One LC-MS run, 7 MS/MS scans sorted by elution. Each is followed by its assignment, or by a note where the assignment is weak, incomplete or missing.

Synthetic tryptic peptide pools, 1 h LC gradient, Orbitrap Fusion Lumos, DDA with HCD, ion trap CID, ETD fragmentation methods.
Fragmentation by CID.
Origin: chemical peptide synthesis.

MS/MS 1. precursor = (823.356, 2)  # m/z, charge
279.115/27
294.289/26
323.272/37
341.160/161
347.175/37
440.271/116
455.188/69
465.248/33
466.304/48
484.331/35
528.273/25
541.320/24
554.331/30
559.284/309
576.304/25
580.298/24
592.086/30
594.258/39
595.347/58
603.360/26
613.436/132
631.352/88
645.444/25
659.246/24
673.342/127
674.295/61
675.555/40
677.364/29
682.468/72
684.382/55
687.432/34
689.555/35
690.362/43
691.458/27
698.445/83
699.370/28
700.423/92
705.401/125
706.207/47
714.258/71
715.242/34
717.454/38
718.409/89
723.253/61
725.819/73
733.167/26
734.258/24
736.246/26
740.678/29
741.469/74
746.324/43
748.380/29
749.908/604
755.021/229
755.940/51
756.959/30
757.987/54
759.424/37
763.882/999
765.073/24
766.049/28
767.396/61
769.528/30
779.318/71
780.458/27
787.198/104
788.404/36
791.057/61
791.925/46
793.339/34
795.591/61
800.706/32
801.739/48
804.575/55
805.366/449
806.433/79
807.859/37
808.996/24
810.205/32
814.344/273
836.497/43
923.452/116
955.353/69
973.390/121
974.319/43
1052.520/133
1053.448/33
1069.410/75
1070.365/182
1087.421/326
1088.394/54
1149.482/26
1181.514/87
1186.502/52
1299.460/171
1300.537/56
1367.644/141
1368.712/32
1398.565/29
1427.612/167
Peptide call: MFGEEESYNPDKVT - 35%
Peaks accounted for:
279.12: b2+
673.34: y6+
723.25: b6+
814.34: precursor-H2O++
923.45: y8+
955.35: b8-H2O+
1070.37: b9-NH3+
1181.51: y10+
1299.46: b11+

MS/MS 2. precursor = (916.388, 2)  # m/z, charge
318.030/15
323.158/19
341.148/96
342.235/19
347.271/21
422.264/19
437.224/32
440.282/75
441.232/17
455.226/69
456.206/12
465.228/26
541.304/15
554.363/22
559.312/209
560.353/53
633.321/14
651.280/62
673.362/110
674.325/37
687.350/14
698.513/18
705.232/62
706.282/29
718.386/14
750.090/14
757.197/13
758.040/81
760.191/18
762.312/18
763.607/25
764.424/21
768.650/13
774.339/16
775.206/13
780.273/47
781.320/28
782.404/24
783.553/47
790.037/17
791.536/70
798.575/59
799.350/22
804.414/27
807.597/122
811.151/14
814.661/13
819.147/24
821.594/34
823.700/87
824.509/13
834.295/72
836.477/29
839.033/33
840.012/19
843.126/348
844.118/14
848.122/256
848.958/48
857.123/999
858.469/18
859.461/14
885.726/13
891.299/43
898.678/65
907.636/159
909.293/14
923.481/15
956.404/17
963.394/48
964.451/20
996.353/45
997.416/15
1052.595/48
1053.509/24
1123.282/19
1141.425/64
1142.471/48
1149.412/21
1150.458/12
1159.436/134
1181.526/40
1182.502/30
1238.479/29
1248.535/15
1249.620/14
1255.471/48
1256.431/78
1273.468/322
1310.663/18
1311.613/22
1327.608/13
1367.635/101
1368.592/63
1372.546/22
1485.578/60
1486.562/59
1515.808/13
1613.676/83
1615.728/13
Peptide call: ADMFGEEESYNPDKVT - 60%
Peaks accounted for:
541.30: y5-H2O+
559.31: y5+
673.36: y6+
780.27: b7+
996.35: b9+
1141.43: b10-H2O+
1159.44: b10+
1181.53: y10+
1255.47: b11-H2O+
1256.43: b11-NH3+
1273.47: b11+

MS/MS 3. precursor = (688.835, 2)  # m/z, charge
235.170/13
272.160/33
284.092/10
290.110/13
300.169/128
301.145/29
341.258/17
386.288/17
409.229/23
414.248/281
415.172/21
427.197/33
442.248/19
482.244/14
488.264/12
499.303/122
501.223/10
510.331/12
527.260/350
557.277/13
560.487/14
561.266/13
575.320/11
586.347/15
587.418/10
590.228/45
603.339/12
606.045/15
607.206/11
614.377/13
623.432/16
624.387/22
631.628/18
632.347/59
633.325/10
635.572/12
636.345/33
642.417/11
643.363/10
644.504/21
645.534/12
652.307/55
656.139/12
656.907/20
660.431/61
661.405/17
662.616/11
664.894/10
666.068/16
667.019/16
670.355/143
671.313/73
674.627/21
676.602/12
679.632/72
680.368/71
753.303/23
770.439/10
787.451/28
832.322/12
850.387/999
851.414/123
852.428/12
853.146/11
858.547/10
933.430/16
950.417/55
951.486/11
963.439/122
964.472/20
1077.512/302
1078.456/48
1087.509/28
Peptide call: IWNLPYYHPSS - 35%
Peaks accounted for:
300.17: b2+
427.20: y4+
482.24: y8++
850.39: y7+
963.44: y8+
1077.51: y9+

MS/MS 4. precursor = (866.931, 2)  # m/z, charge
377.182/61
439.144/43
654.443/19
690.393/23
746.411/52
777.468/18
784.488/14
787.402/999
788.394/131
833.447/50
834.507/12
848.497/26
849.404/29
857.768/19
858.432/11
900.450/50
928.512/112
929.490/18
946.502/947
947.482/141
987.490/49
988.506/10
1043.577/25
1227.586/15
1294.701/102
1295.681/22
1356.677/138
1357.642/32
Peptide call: HTAEPPLSLPPSEPNF - 90%
Formula: C79H117N19O25
Matched intensity: 39%
Peaks accounted for:
377.18: y3+
900.45: y8+
946.50: b9+
987.49: y9+
1356.68: b13+

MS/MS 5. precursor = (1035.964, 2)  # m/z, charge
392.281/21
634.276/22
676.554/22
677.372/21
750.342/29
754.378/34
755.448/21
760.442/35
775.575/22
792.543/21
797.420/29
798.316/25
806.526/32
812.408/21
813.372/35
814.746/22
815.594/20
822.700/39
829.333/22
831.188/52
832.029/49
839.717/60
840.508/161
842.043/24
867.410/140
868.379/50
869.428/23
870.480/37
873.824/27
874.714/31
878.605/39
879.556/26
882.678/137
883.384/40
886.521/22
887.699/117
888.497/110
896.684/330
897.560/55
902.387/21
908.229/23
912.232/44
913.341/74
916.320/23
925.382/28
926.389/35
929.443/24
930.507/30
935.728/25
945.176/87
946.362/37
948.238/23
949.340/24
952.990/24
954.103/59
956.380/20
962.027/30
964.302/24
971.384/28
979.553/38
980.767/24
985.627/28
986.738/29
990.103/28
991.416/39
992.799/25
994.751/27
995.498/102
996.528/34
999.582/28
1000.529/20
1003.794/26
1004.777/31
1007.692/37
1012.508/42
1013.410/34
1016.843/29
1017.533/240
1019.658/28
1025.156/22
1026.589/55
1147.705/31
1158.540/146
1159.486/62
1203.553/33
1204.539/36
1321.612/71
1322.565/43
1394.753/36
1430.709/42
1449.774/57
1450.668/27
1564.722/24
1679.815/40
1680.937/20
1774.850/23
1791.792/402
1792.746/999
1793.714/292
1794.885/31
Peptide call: unidentified

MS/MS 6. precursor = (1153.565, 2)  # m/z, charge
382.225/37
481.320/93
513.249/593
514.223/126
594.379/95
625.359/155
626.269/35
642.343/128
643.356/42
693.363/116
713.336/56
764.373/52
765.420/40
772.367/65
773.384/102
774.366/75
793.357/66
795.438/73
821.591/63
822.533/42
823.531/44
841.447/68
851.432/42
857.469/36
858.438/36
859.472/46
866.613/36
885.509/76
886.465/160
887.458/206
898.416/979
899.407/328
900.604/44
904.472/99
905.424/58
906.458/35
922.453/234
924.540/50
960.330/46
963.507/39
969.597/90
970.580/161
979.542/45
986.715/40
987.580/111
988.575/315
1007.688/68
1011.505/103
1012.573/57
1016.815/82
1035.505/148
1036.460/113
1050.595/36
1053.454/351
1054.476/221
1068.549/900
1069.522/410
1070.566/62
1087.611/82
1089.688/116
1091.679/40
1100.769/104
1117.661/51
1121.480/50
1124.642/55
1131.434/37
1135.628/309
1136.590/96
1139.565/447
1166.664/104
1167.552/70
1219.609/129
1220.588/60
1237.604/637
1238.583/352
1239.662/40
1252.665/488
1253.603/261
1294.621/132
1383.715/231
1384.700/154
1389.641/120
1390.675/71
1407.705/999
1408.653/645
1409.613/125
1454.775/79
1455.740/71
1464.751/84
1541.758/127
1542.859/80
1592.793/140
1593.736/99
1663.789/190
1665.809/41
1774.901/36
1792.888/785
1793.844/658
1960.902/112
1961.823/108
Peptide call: LFM(+15.99)QDLSAMLAGLGQAEPAAPAS picked at isotope +1 - 99%
Formula: C100H161N25O33S2
Matched intensity: 43%
Peaks accounted for:
713.34: y8+
764.37: b6+
858.44: b8-CH4SO+
898.42: y10+
905.42: b8-NH3+
1011.51: y11+
1036.46: b9-NH3+
1053.45: b9+
1068.55: y12+
1139.57: y13+
1219.61: b11-H2O+
1220.59: b11-NH3+
1237.60: b11+
1252.67: y14+
1294.62: b12+
1383.72: y15+
1390.68: b13-NH3+
1407.71: b13+
1464.75: b14+
1541.76: y17+
1592.79: b15+
1663.79: b16+
1792.89: b17+

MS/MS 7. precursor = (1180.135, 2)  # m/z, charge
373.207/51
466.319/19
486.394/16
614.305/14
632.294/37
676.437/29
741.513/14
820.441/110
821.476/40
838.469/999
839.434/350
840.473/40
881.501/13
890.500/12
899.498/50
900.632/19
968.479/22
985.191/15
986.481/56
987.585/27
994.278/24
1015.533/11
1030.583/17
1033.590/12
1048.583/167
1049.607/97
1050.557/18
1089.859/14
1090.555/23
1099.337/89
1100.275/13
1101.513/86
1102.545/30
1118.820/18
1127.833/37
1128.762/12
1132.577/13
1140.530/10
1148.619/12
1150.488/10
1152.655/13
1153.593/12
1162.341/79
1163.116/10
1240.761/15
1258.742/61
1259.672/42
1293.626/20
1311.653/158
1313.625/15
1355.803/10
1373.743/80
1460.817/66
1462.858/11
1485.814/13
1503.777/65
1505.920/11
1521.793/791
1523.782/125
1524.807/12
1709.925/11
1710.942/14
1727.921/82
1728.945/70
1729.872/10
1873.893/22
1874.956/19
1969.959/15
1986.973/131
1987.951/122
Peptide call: LIASSC(+57.02)PGLSDPLPLPPGTLPLGS - 90%
Formula: C106H175N25O33S
Matched intensity: 59%
Peaks accounted for:
373.21: y4+
614.31: b6-H2O+
820.44: y9-H2O+
838.47: y9+
968.48: b10-H2O+
986.48: b10+
1030.58: y11-H2O+
1048.58: y11+
1101.51: b11+
1258.74: y13+
1293.63: b13-H2O+
1311.65: b13+
1373.74: y14+
1460.82: y15+
1503.78: b15-H2O+
1521.79: b15+
1709.93: y18-H2O+
1710.94: y18-H2O+ 13C